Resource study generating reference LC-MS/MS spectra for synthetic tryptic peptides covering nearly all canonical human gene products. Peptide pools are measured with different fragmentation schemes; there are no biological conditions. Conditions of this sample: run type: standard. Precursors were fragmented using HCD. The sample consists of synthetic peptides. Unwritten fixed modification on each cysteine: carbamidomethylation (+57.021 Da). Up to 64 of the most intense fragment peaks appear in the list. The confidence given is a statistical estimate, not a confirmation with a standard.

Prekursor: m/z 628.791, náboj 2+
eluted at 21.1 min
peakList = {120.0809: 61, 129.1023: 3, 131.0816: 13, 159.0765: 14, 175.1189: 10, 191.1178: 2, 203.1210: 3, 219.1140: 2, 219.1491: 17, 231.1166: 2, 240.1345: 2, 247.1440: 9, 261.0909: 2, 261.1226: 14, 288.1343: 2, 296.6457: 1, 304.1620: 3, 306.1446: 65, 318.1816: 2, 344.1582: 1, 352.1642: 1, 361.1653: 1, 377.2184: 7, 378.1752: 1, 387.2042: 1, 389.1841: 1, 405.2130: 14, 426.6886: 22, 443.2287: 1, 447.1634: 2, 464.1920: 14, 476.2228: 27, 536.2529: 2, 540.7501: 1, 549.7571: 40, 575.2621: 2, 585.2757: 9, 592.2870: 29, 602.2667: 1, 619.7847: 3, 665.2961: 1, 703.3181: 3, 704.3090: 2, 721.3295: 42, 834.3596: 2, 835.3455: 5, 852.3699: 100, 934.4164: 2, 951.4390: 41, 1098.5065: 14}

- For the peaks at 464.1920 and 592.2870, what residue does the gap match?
  The spacing comes out at 128.0950. That corresponds to lysine (K), residue mass 128.0950.

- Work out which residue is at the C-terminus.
  Arginine, R.

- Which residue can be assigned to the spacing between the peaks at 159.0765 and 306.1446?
  The difference is 147.0681, which corresponds to phenylalanine (F), residue mass 147.0684.

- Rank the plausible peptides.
  1. SAFVMEKCER, confident, 99%

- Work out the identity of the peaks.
  175.1189: y1; 304.1620: y2; 464.1920: y3; 592.2870: y4; 721.3295: y5; 361.1653: y5^2+; 852.3699: y6; 426.6886: y6^2+; 951.4390: y7; 476.2228: y7^2+; 1098.5065: y8; 549.7571: y8^2+; 585.2757: y9^2+; 159.0765: b2; 306.1446: b3; 405.2130: b4; 536.2529: b5; 665.2961: b6; 447.1634: y3-NH3; 575.2621: y4-NH3; 703.3181: y5-H2O; 704.3090: y5-NH3; 352.1642: y5-H2O^2+; 834.3596: y6-H2O; 835.3455: y6-NH3; 934.4164: y7-NH3; 540.7501: y8-H2O^2+; 288.1343: b3-H2O; 387.2042: b4-H2O; 131.0816: a2; 377.2184: a4; 619.7847: parent-H2O^2+; 191.1178: int AF-CO; 203.1210: int VM-CO; 219.1140: int AF; 219.1491: int FV-CO; 231.1166: int VM; 247.1440: int FV; 261.0909: int ME; 318.1816: int AFV; 389.1841: int MEK; 120.0809: F immonium

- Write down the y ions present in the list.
  y1, y2, y3, y4, y5, y6, y7, y8 and y9.

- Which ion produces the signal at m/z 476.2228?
  You are looking at y7^2+ at m/z 476.2228, which corresponds to the last 7 residues (VMEKCER), charge 2+.

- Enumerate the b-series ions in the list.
  b2, b3, b4, b5 and b6.